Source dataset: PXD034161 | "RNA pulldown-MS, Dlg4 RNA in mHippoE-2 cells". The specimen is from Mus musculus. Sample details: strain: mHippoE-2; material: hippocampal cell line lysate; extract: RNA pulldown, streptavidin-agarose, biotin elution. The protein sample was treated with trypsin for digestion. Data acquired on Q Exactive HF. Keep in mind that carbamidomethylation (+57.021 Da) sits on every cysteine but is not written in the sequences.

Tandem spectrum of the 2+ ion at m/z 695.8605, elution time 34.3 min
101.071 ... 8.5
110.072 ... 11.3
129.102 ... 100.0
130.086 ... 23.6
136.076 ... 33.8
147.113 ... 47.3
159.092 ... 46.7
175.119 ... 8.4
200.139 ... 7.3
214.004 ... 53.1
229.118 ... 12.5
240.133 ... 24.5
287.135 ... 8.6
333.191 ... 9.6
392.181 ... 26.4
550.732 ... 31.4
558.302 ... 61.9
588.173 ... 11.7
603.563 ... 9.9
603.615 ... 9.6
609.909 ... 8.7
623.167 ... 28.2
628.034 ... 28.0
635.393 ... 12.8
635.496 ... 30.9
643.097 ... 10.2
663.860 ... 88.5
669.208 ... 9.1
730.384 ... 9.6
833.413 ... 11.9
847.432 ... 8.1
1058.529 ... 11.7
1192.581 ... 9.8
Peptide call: KASVQM(+15.99)ATPGAWK - strong, 90%
Formula: C61H99N17O18S | Explained intensity: 52% | Bonds covered: 5 of 12 | Taxon: Mus musculus | Observed mass: 1389.706 Da | Residues whose order the peaks leave open: K1-A2, S3-M6, A7-T8, P9-A11
Fragment annotation: 101.07 (immonium Q) | 129.10 (y1-H2O+) | 130.09 (y1-NH3+) | 147.11 (y1+) | 159.09 (immonium W) | 200.14 (b2+) | 333.19 (y2+) | 558.30 (y5+) | 663.86 (precursor-CH4SO++) | 730.38 (y7+) | 833.41 (b8+) | 1058.53 (b11+)